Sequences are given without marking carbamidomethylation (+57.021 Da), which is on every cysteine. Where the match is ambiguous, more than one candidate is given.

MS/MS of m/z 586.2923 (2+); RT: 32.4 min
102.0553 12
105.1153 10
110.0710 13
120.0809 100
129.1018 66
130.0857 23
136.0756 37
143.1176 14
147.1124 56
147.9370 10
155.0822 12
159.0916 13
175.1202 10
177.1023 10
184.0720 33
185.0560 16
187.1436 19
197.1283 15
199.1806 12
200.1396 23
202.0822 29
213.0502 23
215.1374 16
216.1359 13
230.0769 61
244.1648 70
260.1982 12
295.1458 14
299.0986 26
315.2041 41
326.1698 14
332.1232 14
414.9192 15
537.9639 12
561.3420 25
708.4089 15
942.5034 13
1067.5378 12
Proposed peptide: NDSFFFVAPK - 0.99
Error: -0.8 ppm; Explained intensity: 60%; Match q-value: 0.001; From protein: GOLD domain-containing protein (H312_00606, A0A059F3V6); Protein positions: 84-93; Protein's organism: Anncaliia algerae; Observed mass: 1170.570 Da; Residues the ladder does not order: N1-D2, S3-F4, F6-V7
Peak annotations: 120.0809 [immonium F]; 129.1018 [y1-H2O]; 130.0857 [y1-NH3]; 147.1124 [y1]; 202.0822 [a2]; 213.0502 [b2-NH3]; 230.0769 [b2]; 244.1648 [y2]; 295.1458 [int FF]; 299.0986 [b3-H2O]; 315.2041 [y3]; 561.3420 [y5]; 708.4089 [y6]; 942.5034 [y8]

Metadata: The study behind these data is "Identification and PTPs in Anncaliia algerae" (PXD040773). The sample was prepared from Anncaliia algerae. Sample details: material: purified polar tubes from germinated spores; extract: total extract: 2.5% SDS with 100 mM DTT. The proteins had been digested by trypsin. Mass spectrometer Q Exactive HF, fragmentation HCD.